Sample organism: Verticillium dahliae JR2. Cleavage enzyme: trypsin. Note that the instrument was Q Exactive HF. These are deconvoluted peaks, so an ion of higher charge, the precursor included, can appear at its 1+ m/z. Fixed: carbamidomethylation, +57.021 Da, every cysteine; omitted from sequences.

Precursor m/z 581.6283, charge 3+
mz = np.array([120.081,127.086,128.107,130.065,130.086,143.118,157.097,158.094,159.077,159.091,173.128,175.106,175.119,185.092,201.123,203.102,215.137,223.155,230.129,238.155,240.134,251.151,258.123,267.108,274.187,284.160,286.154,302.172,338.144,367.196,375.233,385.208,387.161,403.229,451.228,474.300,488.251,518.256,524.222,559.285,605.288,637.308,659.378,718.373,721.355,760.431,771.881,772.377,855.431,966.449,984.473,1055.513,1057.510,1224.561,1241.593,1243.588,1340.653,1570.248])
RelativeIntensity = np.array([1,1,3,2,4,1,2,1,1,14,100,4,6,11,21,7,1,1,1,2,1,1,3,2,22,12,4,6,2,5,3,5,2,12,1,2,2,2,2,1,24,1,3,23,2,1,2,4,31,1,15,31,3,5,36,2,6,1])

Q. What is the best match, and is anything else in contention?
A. SLTTVWAEHLSDEVR
Match confidence: 99%
Lower-ranked matches: n/a

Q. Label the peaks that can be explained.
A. 175.119 is y1; 274.187 is y2; 403.229 is y3; 518.256 is y4; 605.288 is y5; 718.373 is y6; 855.431 is y7; 984.473 is y8; 1055.513 is y9; 1241.593 is y10; 721.355 is y12^2; 771.881 is y13^2; 201.123 is b2; 302.172 is b3; 1340.653 is b12; 158.094 is y1-NH3; 1224.561 is y10-NH3; 284.160 is b3-H2O; 385.208 is b4-H2O; 173.128 is a2; 175.106 is internal TT-CO; 185.092 is internal TT-H2O; 203.102 is internal TT; 215.137 is internal LT; 223.155 is internal HL-CO; 230.129 is internal WA-CO; 251.151 is internal HL; 258.123 is internal WA; 267.108 is internal EH; 286.154 is internal VW; 338.144 is internal AEH; 451.228 is internal AEHL; 488.251 is internal TTVW; 524.222 is internal WAEH; 159.091 is immonium W

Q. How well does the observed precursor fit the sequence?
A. Expected m/z 581.6284; deviation -0.3 ppm.

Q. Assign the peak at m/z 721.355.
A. mz=721.355; ion=y12^2; description=the last 12 residues (TVWAEHLSDEVR), charge 2+

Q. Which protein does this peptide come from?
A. Large ribosomal subunit protein uL3 (BJF96_g443, A0A2J8CI74), residues 101 to 115.

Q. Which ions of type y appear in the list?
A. y1, y2, y3, y4, y5, y6, y7, y8, y9, y10, y12 and y13.